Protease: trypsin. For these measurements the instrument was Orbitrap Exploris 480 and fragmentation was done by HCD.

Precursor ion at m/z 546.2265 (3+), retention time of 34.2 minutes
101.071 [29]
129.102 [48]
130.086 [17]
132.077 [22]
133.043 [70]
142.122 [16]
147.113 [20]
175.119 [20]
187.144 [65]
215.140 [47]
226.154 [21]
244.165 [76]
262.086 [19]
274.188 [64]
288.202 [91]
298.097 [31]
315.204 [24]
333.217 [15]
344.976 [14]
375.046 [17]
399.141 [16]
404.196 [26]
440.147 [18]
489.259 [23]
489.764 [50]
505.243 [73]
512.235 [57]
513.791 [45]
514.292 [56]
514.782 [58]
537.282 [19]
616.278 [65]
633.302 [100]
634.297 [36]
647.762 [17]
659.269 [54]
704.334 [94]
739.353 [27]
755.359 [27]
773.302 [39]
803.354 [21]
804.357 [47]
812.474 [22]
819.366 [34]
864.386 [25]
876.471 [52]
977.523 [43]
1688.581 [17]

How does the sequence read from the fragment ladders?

The 3+ precursor ion, m/z 546.2265, has neutral mass 1635.658 Da.

We read the y series from the C-terminus, starting from water plus a proton (19.018):
y1 147.113: +128.095 = K
y2 244.165: +97.052 = P
y3 404.196: +160.031 = C(+57.02)
y4 505.243: +101.047 = T
y5 633.302: +128.059 = Q
y6 704.334: +71.032 = A
From the last y ion to the whole peptide (MH+): 932.33 = an unread stretch

b series (read from the N-terminus; start 1.007, a proton):
b2 298.097: +297.090 = perhaps C(+57.02) + H (order unknown)
b3 399.141: +101.044 = T
b4 512.235: +113.094 = L/I
b5 659.269: +147.034 = M(+15.99)
b6 773.302: +114.033 = N

Given the precursor mass, the b ion at 773.302 and the y ion at 704.334 break bonds that are 160.04 apart: C(+57.02)

Sequence with mass gaps: <297.090>TLM[Oxidation]NC[Carbamidomethyl]AQTC[Carbamidomethyl]PK. L is written for L/I.

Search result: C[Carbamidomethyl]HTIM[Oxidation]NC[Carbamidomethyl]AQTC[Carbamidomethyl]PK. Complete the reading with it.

C[Carbamidomethyl]H accounts for the 297.090 gap (calc. 297.090).
Whole peptide: calculated 1635.663 Da, measured 1635.658.

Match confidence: high, 99%
Fragment matches: {"y1": 147.113, "y2": 244.165, "y3": 404.196, "y4": 505.243, "y5": 633.302, "y6": 704.334, "y7": 864.386, "b2": 298.097, "b3": 399.141, "b4": 512.235, "b5": 659.269, "b6": 773.302, "y1-H2O": 129.102, "y1-NH3": 130.086, "y2-H2O": 226.154, "y5-NH3": 616.278, "a1": 133.043, "int. TI-CO": 187.144, "int. TI": 215.140, "int. M[Oxidation]N": 262.086, "imm. Q": 101.071}